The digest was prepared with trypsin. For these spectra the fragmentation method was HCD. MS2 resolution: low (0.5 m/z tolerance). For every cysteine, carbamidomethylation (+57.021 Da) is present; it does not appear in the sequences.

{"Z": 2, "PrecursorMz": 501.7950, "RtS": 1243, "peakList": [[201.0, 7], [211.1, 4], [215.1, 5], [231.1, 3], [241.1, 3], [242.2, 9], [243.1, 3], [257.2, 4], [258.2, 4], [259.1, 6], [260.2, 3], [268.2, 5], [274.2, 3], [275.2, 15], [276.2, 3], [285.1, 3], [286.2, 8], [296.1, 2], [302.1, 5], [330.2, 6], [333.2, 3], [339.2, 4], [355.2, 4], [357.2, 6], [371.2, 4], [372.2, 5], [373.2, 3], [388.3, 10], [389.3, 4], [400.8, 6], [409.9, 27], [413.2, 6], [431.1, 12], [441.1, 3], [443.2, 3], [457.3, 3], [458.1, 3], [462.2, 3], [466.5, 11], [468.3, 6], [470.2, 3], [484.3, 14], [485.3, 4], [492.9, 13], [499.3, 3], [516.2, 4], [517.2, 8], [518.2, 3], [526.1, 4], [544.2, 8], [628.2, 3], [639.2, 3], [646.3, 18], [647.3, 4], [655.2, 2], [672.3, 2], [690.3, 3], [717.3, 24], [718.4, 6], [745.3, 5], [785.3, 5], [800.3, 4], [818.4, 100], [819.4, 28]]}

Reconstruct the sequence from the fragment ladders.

The precursor appears at m/z 501.7950 with charge 2+; its neutral mass is 1001.575 Da.

y ladder, read from the C-terminal end, beginning with water plus a proton (19.018):
y2 275.2: +256.2 = maybe K/Q + K/Q
y3 388.3: +113.1 = L/I
y4 517.2: +128.9 = E
y5 646.3: +129.1 = E
y6 717.3: +71.0 = A
y7 818.4: +101.1 = T
Whole peptide (MH+) minus the last y ion: 184.2 = a gap (could be A + L/I, or P + S, in either order)

b series | from N-terminus | start H+ (1.007):
b ion 286.2: +285.2 = a gap (could be E + R, or V + W, in either order)
b ion 357.2: +71.0 = A

Putting the steps together: (184.2 Da)TAEEL(256.2 Da). This is not a full sequence. Mass does not tell L from I, so L stands for either.

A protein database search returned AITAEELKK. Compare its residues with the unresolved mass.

Gap 184.2 -> AI (184.121)
Gap 256.2 -> KK (256.190)
Total: 1001.576 Da calculated, 1001.575 Da from the precursor.

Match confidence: secure
Identified fragments: b3-H2O = 268.2, y2 = 275.2, b3 = 286.2, b4-H2O = 339.2, b4 = 357.2, y3 = 388.3, y7²⁺ = 409.9, y8²⁺ = 466.5, prec-H2O²⁺ = 492.9, y4-H2O = 499.3, y4 = 517.2, y4 isotope = 518.2, y5 = 646.3, y5 isotope = 647.3, y6 = 717.3, y6 isotope = 718.4, y7 = 818.4, y7 isotope = 819.4